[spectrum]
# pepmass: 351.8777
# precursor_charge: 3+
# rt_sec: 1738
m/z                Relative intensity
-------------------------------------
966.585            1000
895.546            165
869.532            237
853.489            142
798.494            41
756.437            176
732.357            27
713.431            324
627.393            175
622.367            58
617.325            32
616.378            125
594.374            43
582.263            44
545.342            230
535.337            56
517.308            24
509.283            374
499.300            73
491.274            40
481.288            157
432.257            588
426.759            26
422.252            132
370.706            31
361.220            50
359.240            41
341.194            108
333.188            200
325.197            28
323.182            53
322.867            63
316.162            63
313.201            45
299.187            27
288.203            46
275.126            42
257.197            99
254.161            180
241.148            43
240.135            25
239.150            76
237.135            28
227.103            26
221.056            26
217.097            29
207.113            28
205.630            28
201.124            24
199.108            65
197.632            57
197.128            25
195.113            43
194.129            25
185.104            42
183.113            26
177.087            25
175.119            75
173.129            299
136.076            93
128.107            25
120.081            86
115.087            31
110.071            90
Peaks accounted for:
177.087  y(2)
333.188  y(3)
432.257  y(4)
545.342  y(5)
616.378  y(6)
713.431  y(7)
869.532  y(8)
966.585  y(9)
322.867  y(9)(3+)
341.194  b(3)
509.283  b(5)
622.367  b(6)
361.220  b(7)(2+)
316.162  y(3)-17
426.759  y(8)-17(2+)
323.182  b(3)-18
491.274  b(5)-18
313.201  a(3)
481.288  a(5)
594.374  a(6)
254.161  int. PR
325.197  int. RPA
422.252  int. PRPA
535.337  int. PRPAL
Ranking:
1) SPRPALVRSA, 99%
Theoretical neutral mass: 1052.6091 Da; Intensity explained: 63%; Bonds covered: 8 of 9; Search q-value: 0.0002; From protein: Na(+)/H(+) exchange regulatory cofactor NHE-RF1 (NHERF1, O14745); Residues the ladder does not order: S9-A10

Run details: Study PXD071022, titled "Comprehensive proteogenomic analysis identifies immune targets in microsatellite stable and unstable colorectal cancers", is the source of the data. Sample species: Homo sapiens. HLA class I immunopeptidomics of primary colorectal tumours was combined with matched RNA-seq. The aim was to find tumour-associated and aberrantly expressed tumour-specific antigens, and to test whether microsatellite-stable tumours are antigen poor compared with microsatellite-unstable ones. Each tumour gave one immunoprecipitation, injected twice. Recorded for this sample: material: primary tumor tissue (colon); clinical group: colorectal adenocarcinoma; extract: HLA class I peptides (W6/32 immunoprecipitation). Measurement was carried out with no protease digestion. MS instrument: Orbitrap Ascend.